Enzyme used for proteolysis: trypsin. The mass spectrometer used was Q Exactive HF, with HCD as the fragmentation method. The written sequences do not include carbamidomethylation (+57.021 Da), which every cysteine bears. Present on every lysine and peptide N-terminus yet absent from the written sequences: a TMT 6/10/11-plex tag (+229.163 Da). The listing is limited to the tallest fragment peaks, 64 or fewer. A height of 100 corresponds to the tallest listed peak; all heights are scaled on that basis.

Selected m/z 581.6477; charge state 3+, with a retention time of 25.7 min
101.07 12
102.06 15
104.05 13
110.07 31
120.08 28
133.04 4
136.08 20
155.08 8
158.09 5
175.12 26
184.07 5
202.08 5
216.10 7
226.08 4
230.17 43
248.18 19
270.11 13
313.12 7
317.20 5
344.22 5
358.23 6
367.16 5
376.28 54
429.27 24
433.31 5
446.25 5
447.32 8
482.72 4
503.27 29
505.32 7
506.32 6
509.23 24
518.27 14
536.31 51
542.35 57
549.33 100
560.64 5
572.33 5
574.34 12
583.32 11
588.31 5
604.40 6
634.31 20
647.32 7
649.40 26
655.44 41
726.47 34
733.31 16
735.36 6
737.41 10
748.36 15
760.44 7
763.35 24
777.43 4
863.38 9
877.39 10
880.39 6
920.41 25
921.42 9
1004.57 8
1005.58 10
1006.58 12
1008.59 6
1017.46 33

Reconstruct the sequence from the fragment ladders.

The precursor ion (m/z 581.6477, charge 3+) has a neutral mass of 1741.921 Da.

Reading from the C-terminal end, the y series starts at water plus a proton (19.018):
y1 175.12: +156.10 = R
y? 518.27: +343.15 = a gap that this step does not resolve
y? 647.32: +129.05 = E
y? 748.36: +101.04 = T
y? 863.38: +115.02 = D
y? 920.41: +57.03 = G
y? 1017.46: +97.05 = P
MH+ minus the last y ion: 725.47 = a gap that this step does not resolve

Starting from a proton (1.007), the b series reads from the N-terminus:
b1 358.23: +357.22 = Q with the terminal +229.16
b2 429.27: +71.04 = A
b3 542.35: +113.08 = L/I
b4 655.44: +113.09 = L/I
b5 726.47: +71.03 = A

So far the sequence reads QALLAPGDTE[gap 343.15]R, with masses in place of the unread parts. Leu and Ile weigh the same, so both are written L.

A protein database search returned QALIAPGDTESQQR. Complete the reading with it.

343.15 = SQQ (calculated 343.149)
Total: 1741.916 Da calculated, 1741.921 Da from the precursor.

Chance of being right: 0.99
Fragment assignments: 101.07 Imm-Q; 102.06 Imm-E; 158.09 y1-NH3; 175.12 y1; 230.17 tag ion; 270.11 internal PGD; 358.23 b1; 429.27 b2; 509.23 y9(2+); 518.27 y4; 542.35 b3; 647.32 y5; 655.44 b4; 726.47 b5; 748.36 y6; 863.38 y7; 920.41 y8; 1017.46 y9